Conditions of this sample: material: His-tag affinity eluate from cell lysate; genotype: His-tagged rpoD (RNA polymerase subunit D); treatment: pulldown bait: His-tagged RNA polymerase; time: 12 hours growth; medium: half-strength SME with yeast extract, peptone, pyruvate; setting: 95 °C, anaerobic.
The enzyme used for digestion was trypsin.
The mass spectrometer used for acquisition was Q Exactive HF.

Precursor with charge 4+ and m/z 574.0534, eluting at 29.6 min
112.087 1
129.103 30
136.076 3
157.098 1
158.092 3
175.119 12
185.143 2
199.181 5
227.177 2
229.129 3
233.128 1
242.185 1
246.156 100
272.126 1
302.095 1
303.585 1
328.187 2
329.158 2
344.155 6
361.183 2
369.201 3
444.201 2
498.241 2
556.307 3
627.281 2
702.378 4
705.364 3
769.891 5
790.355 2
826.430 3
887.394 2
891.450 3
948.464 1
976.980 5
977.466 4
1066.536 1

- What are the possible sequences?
  LKVGDEIEIRPGVPYEEHGR
Probability correct: 99%
Competing matches: none found

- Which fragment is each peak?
  175.119: y1
976.980: y17(2+)
769.891: y13(2+)
705.364: y12(2+)
369.201: y3
158.092: y1-17
556.307: b15(3+)
826.430: y14(2+)
136.076: immonium Y
627.281: y5
444.201: y7(2+)
498.241: y4
790.355: y6
887.394: y7
112.087: immonium R-17
948.464: y16(2+)
272.126: VGD internal
302.095: GDE internal
242.185: b2

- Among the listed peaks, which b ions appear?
  b2 and b15.

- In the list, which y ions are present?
  y1, y3, y4, y5, y6, y7, y12, y13, y14, y16 and y17.